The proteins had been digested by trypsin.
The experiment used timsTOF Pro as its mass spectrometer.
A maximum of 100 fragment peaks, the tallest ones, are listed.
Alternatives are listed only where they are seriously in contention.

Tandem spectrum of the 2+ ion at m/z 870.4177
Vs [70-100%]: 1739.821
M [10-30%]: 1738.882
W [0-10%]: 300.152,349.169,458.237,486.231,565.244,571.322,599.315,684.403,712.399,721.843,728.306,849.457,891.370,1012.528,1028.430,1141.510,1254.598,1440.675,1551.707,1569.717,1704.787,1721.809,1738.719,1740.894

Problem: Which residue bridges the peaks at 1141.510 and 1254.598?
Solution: Between the peaks lies a gap of 113.088, matching leucine or isoleucine (L/I), for which the residue mass is 113.084.

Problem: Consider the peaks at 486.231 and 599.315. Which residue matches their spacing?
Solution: Subtraction gives 113.084, which matches the residue mass of leucine or isoleucine (L/I) (113.084).

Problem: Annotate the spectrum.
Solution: b3 300.15, y3 349.17, a4 458.24, b4 486.23, y5 565.24, a5 571.32, b5 599.32, a6 684.40, b6 712.40, y6 728.31, b7 849.46, y7 891.37, b8 1012.53, y8 1028.43, y9 1141.51, y10 1254.60, y11 1440.68, y12-H2O 1551.71, y12 1569.72, p 1739.82

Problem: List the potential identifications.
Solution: GLEWILHYYTDSDK
Match probability: 0.95
Alternatives: GLEWILHYYSDSEK, 0.05
The fragments do not clearly separate these candidates.

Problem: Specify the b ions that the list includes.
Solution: b3, b4, b5, b6, b7 and b8.